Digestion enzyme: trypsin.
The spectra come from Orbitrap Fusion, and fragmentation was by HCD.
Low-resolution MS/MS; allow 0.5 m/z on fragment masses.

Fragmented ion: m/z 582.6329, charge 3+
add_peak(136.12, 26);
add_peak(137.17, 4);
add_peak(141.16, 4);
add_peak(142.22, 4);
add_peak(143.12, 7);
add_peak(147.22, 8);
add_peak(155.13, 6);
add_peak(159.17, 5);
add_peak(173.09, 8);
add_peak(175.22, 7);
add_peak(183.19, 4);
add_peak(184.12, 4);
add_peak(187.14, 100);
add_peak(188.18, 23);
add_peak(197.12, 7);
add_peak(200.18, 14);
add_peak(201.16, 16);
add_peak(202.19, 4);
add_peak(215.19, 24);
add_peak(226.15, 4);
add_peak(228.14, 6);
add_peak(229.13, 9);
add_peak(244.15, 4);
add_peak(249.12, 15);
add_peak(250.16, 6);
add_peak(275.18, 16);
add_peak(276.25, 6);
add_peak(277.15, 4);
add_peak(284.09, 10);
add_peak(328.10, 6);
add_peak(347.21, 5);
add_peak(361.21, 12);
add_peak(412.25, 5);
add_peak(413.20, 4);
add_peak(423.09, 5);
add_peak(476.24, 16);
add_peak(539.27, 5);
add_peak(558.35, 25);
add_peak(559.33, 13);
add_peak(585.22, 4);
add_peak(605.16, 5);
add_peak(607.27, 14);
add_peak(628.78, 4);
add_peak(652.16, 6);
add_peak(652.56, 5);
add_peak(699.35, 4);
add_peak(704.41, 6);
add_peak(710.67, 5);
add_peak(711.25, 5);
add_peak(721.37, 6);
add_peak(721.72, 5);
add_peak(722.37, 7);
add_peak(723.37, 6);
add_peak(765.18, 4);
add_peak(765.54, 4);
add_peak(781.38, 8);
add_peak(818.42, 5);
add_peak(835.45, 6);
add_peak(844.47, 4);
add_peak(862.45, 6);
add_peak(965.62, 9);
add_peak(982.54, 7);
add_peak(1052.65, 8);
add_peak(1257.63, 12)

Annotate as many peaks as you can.
- 136.12: imm. Y
- 147.22: y1+
- 187.14: a2+
- 197.12: b2-H2O+
- 215.19: b2+
- 275.18: y2+
- 361.21: y6++
- 558.35: y5+
- 704.41: y6-NH3+
- 721.37: y6+
- 765.54: b7+

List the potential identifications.
TILYGGC[+57.0215]FIYPADKK - very high, 99%

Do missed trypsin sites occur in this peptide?
The enzyme failed to cut after K14, giving a count of 1.

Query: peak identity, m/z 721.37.
The m/z 721.37 peak is y6+, meaning the last 6 residues (YPADKK), charge 1+.

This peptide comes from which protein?
Fructose-1,6-bisphosphatase, cytosolic (AB1Y20_002302, A0AB34JBB3), residues 256 to 270.

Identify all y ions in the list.
y1, y2, y5 and y6.